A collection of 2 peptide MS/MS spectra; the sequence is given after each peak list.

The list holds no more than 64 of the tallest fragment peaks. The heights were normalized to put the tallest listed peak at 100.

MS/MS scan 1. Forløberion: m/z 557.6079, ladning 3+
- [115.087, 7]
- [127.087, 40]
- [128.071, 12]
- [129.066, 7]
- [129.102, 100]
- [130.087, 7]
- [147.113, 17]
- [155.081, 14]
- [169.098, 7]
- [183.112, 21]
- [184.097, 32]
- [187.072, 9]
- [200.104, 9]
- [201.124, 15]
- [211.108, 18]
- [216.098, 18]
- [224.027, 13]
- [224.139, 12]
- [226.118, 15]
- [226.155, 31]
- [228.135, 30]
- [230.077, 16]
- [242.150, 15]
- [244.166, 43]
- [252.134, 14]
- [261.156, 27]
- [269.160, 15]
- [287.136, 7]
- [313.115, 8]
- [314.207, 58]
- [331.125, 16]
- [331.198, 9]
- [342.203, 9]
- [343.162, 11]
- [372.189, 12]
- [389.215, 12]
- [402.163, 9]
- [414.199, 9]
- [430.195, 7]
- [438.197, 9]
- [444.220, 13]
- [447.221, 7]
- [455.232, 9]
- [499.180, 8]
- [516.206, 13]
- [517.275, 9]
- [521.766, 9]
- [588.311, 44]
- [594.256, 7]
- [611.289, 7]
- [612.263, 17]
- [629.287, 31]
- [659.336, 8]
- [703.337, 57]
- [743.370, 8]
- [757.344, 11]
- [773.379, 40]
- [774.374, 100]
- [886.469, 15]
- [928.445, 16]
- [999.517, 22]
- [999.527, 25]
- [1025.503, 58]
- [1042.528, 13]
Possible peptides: {"LNDSQAPK(+43.01)ADAQQNK": "fairly high, 90%"}
Modifications: carbamylation on K8; Theoretical neutral mass: 1669.8020 Da; From protein: Immunoglobulin G-binding protein A (spa, P38507); Residues: 85-99; Species: Staphylococcus aureus
Assignments:
y1-H2O+	129.10
y1-NH3+	130.09
y1+	147.11
b2-NH3+	211.11
b2+	228.14
y2+	261.16
int SQA	287.14
int DSQ-H2O	313.12
int DSQ	331.13
b3+	343.16
y3-NH3+	372.19
y3+	389.22
int DSQA	402.16
b4+	430.20
y4+	517.28
y9++	521.77
y5+	588.31
b6-NH3+	612.26
b6+	629.29
y6+	703.34
y7-NH3+	757.34
y7+	774.37
y8-NH3+	928.45
y9-NH3+	1025.50
y9+	1042.53

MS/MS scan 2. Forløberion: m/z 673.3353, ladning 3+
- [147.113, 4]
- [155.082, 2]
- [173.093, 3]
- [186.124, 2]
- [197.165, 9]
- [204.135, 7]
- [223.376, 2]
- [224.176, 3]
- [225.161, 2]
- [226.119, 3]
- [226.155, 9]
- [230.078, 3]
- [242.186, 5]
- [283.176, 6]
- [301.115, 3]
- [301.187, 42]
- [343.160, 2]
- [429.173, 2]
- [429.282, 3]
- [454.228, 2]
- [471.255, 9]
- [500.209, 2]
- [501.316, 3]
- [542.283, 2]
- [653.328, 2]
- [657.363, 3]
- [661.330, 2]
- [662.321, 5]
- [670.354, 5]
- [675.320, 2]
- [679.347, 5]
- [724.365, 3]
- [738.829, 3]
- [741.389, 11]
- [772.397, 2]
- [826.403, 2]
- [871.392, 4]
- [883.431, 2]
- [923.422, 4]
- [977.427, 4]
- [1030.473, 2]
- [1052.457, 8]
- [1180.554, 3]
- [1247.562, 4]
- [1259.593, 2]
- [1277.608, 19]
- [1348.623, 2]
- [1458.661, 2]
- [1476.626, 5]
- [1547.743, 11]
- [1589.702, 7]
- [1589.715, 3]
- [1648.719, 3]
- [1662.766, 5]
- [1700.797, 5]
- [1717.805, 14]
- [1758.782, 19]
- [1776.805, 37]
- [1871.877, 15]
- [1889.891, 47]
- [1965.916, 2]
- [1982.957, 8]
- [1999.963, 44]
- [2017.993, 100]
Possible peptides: {"KLNDAQAPKEEDNNKPGK plus a sodium ion in place of a proton (+21.982 Da), site not determined": "fairly high, 90%"}
From protein: Immunoglobulin G-binding protein A (spa, P38507); Residues: 319-336; Species: Staphylococcus aureus
Assignments:
y1+	147.11
int PG	155.08
y2-H2O+	186.12
y2+	204.14
b2-H2O+	224.18
b2-NH3+	225.16
int PK	226.16
int ND	230.08
b2+	242.19
y3-H2O+	283.18
int NDA	301.12
y3+	301.19
int LND	343.16
int NDAQ	429.17
y4+	429.28
b4-NH3+	454.23
b4+	471.26
b6-NH3+	653.33
y6+	657.36
b6+	670.35
b7-NH3+	724.37
b7+	741.39
y7+	772.40
y8+	923.42
y9+	1052.46
y10+	1180.55
y11-H2O+	1259.59
y11+	1277.61
b13-NH3+	1458.66
y14+	1547.74
b14+	1589.72
y15+	1662.77
b15-NH3+	1700.80
b15+	1717.81
y16-H2O+	1758.78
y16+	1776.81
b17+	1871.88
y17+	1889.89
precursor+	2017.99

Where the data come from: Organism: Saccharomyces cerevisiae. enzyme=trypsin. Data were collected on Q Exactive HF. Fragment m/z values are singly charged equivalents where a charge could be assigned, and as recorded otherwise.